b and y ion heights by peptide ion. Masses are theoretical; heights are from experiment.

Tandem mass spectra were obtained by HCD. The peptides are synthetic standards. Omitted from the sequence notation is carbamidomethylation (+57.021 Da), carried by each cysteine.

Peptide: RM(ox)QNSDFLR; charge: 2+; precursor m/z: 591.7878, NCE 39
175.119 97 y1
288.203 7 y2
435.271 100 y3
550.298 3 y4
637.330 7 y5
748.304 17 b6
751.373 7 y6
879.432 10 y7
895.373 10 b7
1026.467 3 y8

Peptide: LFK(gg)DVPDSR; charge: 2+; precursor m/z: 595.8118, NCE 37
175.119 9 y1
261.160 5 b2
262.151 100 y2
377.178 5 y3
465.736 6 y7++
474.231 56 y4
503.298 14 b3
539.270 4 y8++
573.299 49 y5
618.325 2 b4
688.326 62 y6
717.393 2 b5
930.464 36 y7
1077.532 6 y8

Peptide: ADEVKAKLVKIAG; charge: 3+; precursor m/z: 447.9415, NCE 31
147.076 24 y2
187.071 84 b2
260.160 14 y3
300.708 11 y6++
316.114 23 b3
364.755 5 y7++
388.255 37 y4
428.250 13 b8++
464.321 43 y9++
487.324 33 y5
513.855 45 y10++
541.832 10 b10++
543.277 11 b5
578.377 65 y11++
598.374 43 b11++
600.408 16 y6
614.314 10 b6
635.890 100 y12++
728.503 11 y7
742.409 6 b7
799.540 21 y8
927.635 7 y9
954.562 7 b9

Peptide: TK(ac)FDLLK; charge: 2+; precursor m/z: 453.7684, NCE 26
147.113 21 y1
260.197 13 y2
272.160 41 b2
373.281 15 y3
403.245 15 y6++
419.229 4 b3
488.308 11 y4
534.256 9 b4
635.376 100 y5
647.340 6 b5
760.424 2 b6
805.482 14 y6